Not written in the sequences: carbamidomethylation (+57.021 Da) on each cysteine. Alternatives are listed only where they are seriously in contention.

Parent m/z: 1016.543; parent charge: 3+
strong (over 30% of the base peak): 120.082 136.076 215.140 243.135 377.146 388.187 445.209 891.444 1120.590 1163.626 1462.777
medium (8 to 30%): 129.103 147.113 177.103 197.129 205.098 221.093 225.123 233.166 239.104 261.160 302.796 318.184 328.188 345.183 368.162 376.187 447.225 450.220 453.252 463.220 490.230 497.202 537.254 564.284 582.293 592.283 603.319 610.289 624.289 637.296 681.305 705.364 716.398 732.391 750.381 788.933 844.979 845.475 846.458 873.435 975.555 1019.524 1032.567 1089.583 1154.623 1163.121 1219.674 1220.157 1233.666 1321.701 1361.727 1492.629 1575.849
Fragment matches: 147.113 -> y1 +K, 450.220 -> y4 +STD, 537.254 -> y5 +S, 624.289 -> y6 +S, 681.305 -> y7 +G, 891.444 -> y9 +PL, 1120.590 -> y11 +TK, 1233.666 -> y12 +I, 1361.727 -> y13 +Q, 1462.777 -> y14 +T, 1575.849 -> y15 +L, 844.979 -> y16²⁺ +L, 1032.567 -> y19²⁺ +DFL, 1089.583 -> y20²⁺ +N, 1163.121 -> y21²⁺ +F, 1219.674 -> y22²⁺ +L, 1321.701 -> y24²⁺ +GF, 243.135 -> b2 +EL, 463.220 -> b4 +YG, 610.289 -> b5 +F, 129.103 -> y1-H2O, 873.435 -> y9-H2O, 225.123 -> b2-H2O, 388.187 -> b3-H2O, 445.209 -> b4-H2O, 592.283 -> b5-H2O, 705.364 -> b6-H2O, 215.140 -> a2, 582.293 -> a5, 177.103 -> int. GF-CO, 205.098 -> int. GF, 221.093 -> int. YG, 233.166 -> int. FL-CO, 261.160 -> int. FL, 318.184 -> int. GFL, 368.162 -> int. YGF, 376.187 -> int. DFL, 377.146 -> int. FND, 490.230 -> int. LFND, 120.082 -> imm(F), 136.076 -> imm(Y), 845.475 -> y16²⁺ isotope, 1163.626 -> y21²⁺ isotope
Peptide: ELYGFLFNDFLLLTQITKPLGSSSTDK, near certain, 99%
PTMs: none; Elemental formula: C142H219N31O43; Monoisotopic mass: 3046.5903 Da; Cleavages seen: 19 of 26; Protein match: Intersectin-1 (Itsn1, Q9WVE9); Protein positions: 1469-1495; Taxon: Rattus norvegicus; Observed mass: 3046.607 Da; Order taken from the database: E1-L2, D9-L11, T17-K18, P19-L20, S24-D26

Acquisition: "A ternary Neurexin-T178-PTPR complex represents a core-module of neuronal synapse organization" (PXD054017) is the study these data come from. The study covers Mus musculus and Rattus norvegicus. Protein cleavage by trypsin. Note that fragmentation was by HCD.